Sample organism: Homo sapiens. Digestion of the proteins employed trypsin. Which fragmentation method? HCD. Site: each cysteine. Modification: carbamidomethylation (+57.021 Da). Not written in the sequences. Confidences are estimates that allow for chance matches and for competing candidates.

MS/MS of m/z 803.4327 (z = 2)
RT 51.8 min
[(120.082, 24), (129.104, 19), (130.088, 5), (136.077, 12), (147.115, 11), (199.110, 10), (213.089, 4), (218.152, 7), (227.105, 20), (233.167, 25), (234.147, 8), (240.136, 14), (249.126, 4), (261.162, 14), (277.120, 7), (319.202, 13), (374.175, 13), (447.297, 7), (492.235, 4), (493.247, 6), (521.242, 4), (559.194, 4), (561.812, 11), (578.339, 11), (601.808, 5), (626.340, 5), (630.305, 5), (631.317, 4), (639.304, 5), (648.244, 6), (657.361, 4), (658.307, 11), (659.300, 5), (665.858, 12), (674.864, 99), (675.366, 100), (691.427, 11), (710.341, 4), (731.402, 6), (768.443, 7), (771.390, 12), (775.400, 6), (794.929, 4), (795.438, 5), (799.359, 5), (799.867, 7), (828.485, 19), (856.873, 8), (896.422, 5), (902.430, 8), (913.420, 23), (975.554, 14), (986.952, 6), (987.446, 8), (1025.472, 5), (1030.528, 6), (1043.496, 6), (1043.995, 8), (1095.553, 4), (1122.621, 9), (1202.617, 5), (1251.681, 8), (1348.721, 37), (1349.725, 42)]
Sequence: GSIPEFFHIM[Oxidation]KRK
Probability: 90%
Chemical formula: C74H116N20O18S | Monoisotopic mass: 1604.8497 Da | Matched intensity: 59% | Bonds covered: 9 of 12 | Protein match: L-aminoadipate-semialdehyde dehydrogenase-phosphopantetheinyl transferase (AASDHPPT, Q9NRN7) | Protein's organism: Homo sapiens | Neutral mass: 1604.851 Da
Assignments:
[(120.082, 24) = immonium F, (129.104, 19) = y1-H2O, (130.088, 5) = y1-NH3, (136.077, 12) = ?, (147.115, 11) = y1, (199.110, 10) = ?, (213.089, 4) = ?, (218.152, 7) = ?, (227.105, 20) = ?, (233.167, 25) = ?, (234.147, 8) = ?, (240.136, 14) = b3-H2O, (249.126, 4) = ?, (261.162, 14) = ?, (277.120, 7) = ?, (319.202, 13) = ?, (374.175, 13) = ?, (447.297, 7) = ?, (492.235, 4) = ?, (493.247, 6) = ?, (521.242, 4) = int PEFF, (559.194, 4) = ?, (561.812, 11) = y8++, (578.339, 11) = y4, (601.808, 5) = ?, (626.340, 5) = y9++, (630.305, 5) = ?, (631.317, 4) = b6, (639.304, 5) = ?, (648.244, 6) = ?, (657.361, 4) = ?, (658.307, 11) = ?, (659.300, 5) = ?, (665.858, 12) = y10-H2O++, (674.864, 99) = y10++, (675.366, 100) = y10++ isotope, (691.427, 11) = y5, (710.341, 4) = ?, (731.402, 6) = y11++, (768.443, 7) = ?, (771.390, 12) = ?, (775.400, 6) = ?, (794.929, 4) = p-NH3++, (795.438, 5) = p-NH3++ isotope, (799.359, 5) = ?, (799.867, 7) = ?, (828.485, 19) = y6, (856.873, 8) = ?, (896.422, 5) = ?, (902.430, 8) = ?, (913.420, 23) = ?, (975.554, 14) = y7, (986.952, 6) = ?, (987.446, 8) = ?, (1025.472, 5) = ?, (1030.528, 6) = ?, (1043.496, 6) = ?, (1043.995, 8) = ?, (1095.553, 4) = ?, (1122.621, 9) = y8, (1202.617, 5) = ?, (1251.681, 8) = y9, (1348.721, 37) = y10, (1349.725, 42) = y10 isotope]